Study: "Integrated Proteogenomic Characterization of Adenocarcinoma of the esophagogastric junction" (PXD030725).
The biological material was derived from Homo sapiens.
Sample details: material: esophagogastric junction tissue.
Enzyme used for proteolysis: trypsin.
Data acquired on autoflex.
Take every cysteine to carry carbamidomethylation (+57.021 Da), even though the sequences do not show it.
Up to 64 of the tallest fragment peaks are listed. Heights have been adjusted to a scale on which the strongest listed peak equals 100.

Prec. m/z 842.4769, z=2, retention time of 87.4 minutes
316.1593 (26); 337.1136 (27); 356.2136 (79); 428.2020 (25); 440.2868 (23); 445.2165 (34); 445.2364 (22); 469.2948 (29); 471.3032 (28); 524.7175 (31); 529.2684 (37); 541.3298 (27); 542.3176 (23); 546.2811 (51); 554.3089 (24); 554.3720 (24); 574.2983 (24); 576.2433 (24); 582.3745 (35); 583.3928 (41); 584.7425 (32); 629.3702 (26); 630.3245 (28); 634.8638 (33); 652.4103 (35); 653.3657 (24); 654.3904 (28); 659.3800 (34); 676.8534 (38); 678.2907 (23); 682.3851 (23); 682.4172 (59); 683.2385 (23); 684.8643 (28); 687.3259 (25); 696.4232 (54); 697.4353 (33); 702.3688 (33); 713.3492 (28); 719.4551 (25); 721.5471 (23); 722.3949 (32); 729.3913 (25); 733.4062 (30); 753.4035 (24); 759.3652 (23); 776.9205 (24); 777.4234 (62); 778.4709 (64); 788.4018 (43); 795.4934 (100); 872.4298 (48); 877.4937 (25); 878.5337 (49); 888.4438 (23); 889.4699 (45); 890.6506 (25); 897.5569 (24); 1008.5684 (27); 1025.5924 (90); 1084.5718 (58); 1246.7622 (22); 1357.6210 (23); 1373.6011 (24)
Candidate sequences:
1. IIELLNVTELTQNAL 0.99
Modifications: none; Elemental formula: C75H130N18O25; Calculated monoisotopic mass: 1682.9455 Da; Matched intensity: 40%; Bond coverage: 9 of 14; Protein: Signal transducer and activator of transcription 1-alpha/beta (STAT1, P42224); Protein positions: 217-231; Taxon: Homo sapiens; Order taken from the database: I1-E3, Q12-L15
Interpreted peaks: [(356.2136, "b3"), (428.2020, "y4-NH3"), (445.2364, "y4"), (469.2948, "b4"), (529.2684, "y5-NH3"), (546.2811, "y5"), (582.3745, "b5"), (659.3800, "y6"), (696.4232, "b6"), (778.4709, "b7-NH3"), (788.4018, "y7"), (795.4934, "b7"), (872.4298, "y8-NH3"), (878.5337, "b8-H2O"), (889.4699, "y8"), (1008.5684, "b9-NH3"), (1025.5924, "b9"), (1084.5718, "y10-H2O")]